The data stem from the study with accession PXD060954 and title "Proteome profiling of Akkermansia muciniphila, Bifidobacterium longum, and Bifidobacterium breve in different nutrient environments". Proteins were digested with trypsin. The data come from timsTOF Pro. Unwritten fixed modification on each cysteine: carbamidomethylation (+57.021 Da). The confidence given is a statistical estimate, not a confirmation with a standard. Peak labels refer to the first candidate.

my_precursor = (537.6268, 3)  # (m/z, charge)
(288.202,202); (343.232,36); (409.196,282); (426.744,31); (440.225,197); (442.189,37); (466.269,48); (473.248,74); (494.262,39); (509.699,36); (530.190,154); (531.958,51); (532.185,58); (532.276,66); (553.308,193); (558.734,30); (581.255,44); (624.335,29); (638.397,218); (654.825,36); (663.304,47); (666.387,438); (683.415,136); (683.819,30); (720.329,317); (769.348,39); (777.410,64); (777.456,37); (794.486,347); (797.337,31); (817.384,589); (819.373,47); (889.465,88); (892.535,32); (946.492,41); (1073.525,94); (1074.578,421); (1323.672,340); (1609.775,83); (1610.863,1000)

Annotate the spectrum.
288.202,y2
409.196,y7++
440.225,b4
466.269,b9-NH3++
473.248,y8++
530.190,PGMED internal
531.958,p-NH3+++
532.276,y4
553.308,b5
638.397,a6
663.304,y5
666.387,b6
720.329,y6
777.456,b7-NH3
794.486,b7
817.384,y7
1323.672,b12
1610.863,p

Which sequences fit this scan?
RPADLIKPGMEDLR, 0.99

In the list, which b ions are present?
b4, b5, b6, b7 and b12.